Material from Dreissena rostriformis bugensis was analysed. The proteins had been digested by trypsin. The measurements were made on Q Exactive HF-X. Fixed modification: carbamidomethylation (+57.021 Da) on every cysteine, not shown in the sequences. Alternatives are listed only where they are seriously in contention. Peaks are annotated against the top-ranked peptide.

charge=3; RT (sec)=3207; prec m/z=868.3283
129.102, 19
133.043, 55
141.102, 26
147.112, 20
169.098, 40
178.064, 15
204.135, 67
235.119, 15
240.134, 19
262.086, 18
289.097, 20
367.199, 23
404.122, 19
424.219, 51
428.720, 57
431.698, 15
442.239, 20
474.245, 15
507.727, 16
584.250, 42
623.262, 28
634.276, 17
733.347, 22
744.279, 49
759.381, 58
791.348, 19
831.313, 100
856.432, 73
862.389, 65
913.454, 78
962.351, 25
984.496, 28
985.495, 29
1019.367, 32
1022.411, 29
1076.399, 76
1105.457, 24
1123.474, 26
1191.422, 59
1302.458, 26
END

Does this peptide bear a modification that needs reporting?
No reportable modification.

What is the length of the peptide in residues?
Residues: 23.

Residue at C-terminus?
K (lysine).

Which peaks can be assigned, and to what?
  831.313 y7
  1076.399 y10
  204.135 y2
  862.389 b8
  1191.422 y11
  133.043 C(cam) immonium
  424.219 y4
  744.279 y6
  584.250 y5
  169.098 b2
  1019.367 y9
  1022.411 b9
  623.262 int. PHCVE
  1123.474 b10
  141.102 a2
  1302.458 y12-H2O
  962.351 y8
  1105.457 b10-H2O
  367.199 y3
  733.347 b7
  147.112 y1
  129.102 y1-H2O
  240.134 b3
  262.086 int. CT
  634.276 b6
  235.119 int. PH
  474.245 b5
  431.698 b8++

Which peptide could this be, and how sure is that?
APAPHCVECTCEDGGMSCCGYGK
Chance of being right: 0.90
Other possibilities: none found

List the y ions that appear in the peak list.
y1, y2, y3, y4, y5, y6, y7, y8, y9, y10 and y11.

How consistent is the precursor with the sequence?
Computed m/z 868.3231, giving +6.0 ppm error.